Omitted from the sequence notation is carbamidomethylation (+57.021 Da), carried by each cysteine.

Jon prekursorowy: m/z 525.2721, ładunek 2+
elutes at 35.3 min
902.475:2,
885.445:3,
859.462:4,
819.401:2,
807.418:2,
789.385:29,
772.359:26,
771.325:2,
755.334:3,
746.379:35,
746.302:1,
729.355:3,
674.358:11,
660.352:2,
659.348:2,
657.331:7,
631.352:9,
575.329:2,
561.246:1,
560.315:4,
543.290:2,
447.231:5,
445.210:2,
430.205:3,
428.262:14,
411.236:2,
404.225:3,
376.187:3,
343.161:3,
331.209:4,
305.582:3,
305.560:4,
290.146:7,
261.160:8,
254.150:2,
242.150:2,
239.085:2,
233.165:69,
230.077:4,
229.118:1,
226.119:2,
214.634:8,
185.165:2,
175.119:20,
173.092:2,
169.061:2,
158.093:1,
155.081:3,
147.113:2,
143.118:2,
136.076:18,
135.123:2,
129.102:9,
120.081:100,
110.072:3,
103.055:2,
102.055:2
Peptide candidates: {"FIDNLR[+0.9840]DR": 0.90}
Formula: C45H72N14O15 | Calculated mass: 1048.5302 Da | Share of listed intensity explained: 65% | Backbone bonds with an ion: 7 of 7 | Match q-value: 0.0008
Fragment annotation:
  120.081 imm. F
  233.165 a2
  789.385 y6
  772.359 y6-NH3
  175.119 y1
  674.358 y5
  261.160 b2
  657.331 y5-NH3
  290.146 y2
  447.231 y3
  230.077 int. DN
  560.315 y4
  430.205 y3-NH3
  343.161 int. IDN
  885.445 y7-NH3
  376.187 b3
  902.475 y7
  543.290 y4-NH3
  229.118 int. ID
  158.093 y1-NH3

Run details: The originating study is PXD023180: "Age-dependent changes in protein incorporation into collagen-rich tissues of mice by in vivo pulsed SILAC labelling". The analysed material came from Mus musculus. Experimental condition: treatment: pulsed SILAC heavy lysine diet. The protein sample was treated with trypsin for digestion. Dissociation method: HCD.